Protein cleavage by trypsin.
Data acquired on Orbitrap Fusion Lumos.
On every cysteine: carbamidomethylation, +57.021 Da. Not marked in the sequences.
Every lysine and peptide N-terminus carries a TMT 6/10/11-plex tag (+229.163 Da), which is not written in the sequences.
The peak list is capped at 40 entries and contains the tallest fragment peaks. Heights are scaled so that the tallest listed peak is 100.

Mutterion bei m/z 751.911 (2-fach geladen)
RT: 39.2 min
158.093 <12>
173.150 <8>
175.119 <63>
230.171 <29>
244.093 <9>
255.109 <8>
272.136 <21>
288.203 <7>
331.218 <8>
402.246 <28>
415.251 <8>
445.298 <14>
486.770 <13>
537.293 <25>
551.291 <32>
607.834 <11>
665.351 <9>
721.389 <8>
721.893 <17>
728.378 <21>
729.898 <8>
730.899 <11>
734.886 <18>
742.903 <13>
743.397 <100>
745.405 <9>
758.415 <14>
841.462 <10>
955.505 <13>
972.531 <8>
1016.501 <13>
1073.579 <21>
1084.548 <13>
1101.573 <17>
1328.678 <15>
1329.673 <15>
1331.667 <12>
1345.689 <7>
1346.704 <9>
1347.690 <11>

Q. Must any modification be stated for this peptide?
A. The answer is no.

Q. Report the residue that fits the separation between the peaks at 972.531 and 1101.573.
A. Between the peaks lies a gap of 129.042, matching glutamate (E), for which the residue mass is 129.043.

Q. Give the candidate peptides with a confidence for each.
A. TREEINELNR
How sure: confident

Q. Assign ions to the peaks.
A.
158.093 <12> y1-NH3
173.150 <8> n/a
175.119 <63> y1
230.171 <29> whole tag
244.093 <9> int(NE)
255.109 <8> n/a
272.136 <21> y2-NH3
288.203 <7> n/a
331.218 <8> b1
402.246 <28> y3
415.251 <8> n/a
445.298 <14> n/a
486.770 <13> b6++
537.293 <25> n/a
551.291 <32> b7++
607.834 <11> b8++
665.351 <9> n/a
721.389 <8> n/a
721.893 <17> n/a
728.378 <21> b4-NH3
729.898 <8> n/a
730.899 <11> n/a
734.886 <18> n/a
742.903 <13> prec-H2O++
743.397 <100> prec-NH3++
745.405 <9> b4
758.415 <14> y6
841.462 <10> b5-NH3
955.505 <13> b6-NH3
972.531 <8> b6
1016.501 <13> y8
1073.579 <21> a7
1084.548 <13> b7-NH3
1101.573 <17> b7
1328.678 <15> n/a
1329.673 <15> n/a
1331.667 <12> n/a
1345.689 <7> n/a
1346.704 <9> n/a
1347.690 <11> n/a

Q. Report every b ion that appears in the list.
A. b1, b4, b6, b7 and b8.

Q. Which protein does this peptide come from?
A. Keratin, type II cuticular Hb1 (Krt81, Q9ERE2), residues 318 to 327; number of other genes with the same peptide: 3.

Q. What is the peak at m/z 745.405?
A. Identity of m/z 745.405: b4 - the first 4 residues (TREE), charge 1+.

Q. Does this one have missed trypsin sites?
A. The sequence shows 1: after R2.